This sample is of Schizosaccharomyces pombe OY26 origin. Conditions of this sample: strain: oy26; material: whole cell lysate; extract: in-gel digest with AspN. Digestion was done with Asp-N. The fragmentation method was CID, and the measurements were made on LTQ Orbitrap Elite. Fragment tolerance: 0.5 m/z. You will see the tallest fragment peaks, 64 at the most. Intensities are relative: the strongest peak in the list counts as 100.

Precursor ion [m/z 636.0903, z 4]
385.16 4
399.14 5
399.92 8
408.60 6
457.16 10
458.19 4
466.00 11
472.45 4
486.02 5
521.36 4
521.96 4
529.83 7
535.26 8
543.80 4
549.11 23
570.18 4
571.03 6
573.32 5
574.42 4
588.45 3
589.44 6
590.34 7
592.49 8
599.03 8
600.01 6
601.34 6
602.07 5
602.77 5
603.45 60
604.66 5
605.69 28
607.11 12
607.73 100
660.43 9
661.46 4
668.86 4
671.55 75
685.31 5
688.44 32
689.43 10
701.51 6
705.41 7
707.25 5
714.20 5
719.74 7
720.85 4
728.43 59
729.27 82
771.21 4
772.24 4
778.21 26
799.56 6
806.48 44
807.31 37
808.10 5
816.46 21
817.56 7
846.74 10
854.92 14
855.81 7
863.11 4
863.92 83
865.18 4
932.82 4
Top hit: DLRFGVKNGVDMIFASFIRRAE
Confidence: 99%
Lower-ranked matches: none found
Molecular formula: C114H181N33O31S
Theoretical neutral mass: 2540.3322 Da
Mass error: -0.0 ppm
Intensity explained: 39%
Organism: Schizosaccharomyces pombe
Residues whose order the peaks leave open: D1-R3, F4-G5, D11-M12, F14-E22
Peaks accounted for: 385.16 is b3 | 466.00 is b8++ | 549.11 is y9++ | 589.44 is b5 | 605.69 is y10++ | 660.43 is a6 | 688.44 is b6 | 689.43 is b6 iso1 | 728.43 is y12++ | 778.21 is y13++ | 806.48 is y14++ | 816.46 is b7 | 817.56 is b7 iso1 | 854.92 is y15-NH3++ or y15-H2O++ | 863.92 is y15++